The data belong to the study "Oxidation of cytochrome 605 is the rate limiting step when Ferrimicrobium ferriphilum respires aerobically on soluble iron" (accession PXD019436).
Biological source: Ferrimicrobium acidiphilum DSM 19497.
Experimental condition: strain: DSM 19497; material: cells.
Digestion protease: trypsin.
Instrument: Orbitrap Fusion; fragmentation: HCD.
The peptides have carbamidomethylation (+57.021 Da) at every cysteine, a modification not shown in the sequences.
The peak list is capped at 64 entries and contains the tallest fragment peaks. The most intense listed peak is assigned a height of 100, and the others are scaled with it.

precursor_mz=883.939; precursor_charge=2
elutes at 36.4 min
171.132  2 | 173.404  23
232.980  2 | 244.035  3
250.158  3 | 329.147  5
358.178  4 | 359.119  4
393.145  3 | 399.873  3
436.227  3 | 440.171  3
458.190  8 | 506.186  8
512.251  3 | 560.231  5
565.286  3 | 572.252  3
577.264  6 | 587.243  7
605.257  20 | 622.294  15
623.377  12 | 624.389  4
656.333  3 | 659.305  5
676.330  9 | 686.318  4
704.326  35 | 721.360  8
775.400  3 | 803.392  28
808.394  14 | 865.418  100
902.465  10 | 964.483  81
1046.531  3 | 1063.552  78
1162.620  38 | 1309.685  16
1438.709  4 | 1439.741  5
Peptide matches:
1. VGGDEFVVVGSVGENFR - 99%
Explained intensity: 84%; Bond coverage: 10 of 16; From protein: Cyclic di-GMP phosphodiesterase Gmr (gmr5, A0A0D8FU03); Protein positions: 450-466; Measured neutral mass: 1765.863 Da; Order taken from the database: V1-D4, G13-E14, N15-R17
Fragment ions: b4 (329.147) | internal GGDE (359.119) | y3 (436.227) | b5-H2O (440.171) | b5 (458.190) | a6 (577.264) | b6-H2O (587.243) | b6 (605.257) | y5 (622.294) | a7 (676.330) | b7-H2O (686.318) | b7 (704.326) | y6 (721.360) | a8 (775.400) | b8 (803.392) | y7 (808.394) | y8 (865.418) | b9 (902.465) | y9 (964.483) | y10 (1063.552) | y11 (1162.620) | y12 (1309.685) | y13 (1438.709)